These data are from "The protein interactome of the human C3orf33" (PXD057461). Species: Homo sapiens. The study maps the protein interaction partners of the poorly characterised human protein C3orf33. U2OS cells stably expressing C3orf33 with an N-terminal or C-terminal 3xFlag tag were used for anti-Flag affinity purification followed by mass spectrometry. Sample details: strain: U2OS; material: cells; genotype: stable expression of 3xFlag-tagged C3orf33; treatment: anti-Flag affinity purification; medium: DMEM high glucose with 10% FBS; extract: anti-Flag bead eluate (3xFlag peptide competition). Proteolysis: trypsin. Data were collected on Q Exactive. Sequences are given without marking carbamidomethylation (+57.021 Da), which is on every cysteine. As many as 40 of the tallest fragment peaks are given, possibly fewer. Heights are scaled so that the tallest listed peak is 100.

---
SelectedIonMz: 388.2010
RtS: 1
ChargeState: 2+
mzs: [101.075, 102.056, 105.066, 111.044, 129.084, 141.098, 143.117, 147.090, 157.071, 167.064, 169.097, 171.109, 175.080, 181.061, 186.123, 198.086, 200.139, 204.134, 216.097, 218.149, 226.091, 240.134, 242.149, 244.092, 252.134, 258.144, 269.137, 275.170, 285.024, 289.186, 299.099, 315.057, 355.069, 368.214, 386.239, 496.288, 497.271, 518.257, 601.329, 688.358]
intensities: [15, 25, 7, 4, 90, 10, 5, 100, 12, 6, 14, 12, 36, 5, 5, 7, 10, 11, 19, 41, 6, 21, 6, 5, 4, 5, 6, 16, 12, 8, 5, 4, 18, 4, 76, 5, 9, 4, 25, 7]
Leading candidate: SSSQPAAK
Match probability: 99%
Modifications: none; Monoisotopic mass: 774.3872 Da; Mass error: +0.3 ppm; Intensity explained: 30%; Bond coverage: 5 of 7; Protein's organism: Homo sapiens; Observed mass: 774.387 Da
Fragment annotation: 200.139 [y2-H2O]; 218.149 [y2]; 240.134 [PAA internal]; 244.092 [b3-H2O]; 289.186 [y3]; 386.239 [y4]; 497.271 [y5-NH3]; 601.329 [y6]; 688.358 [y7]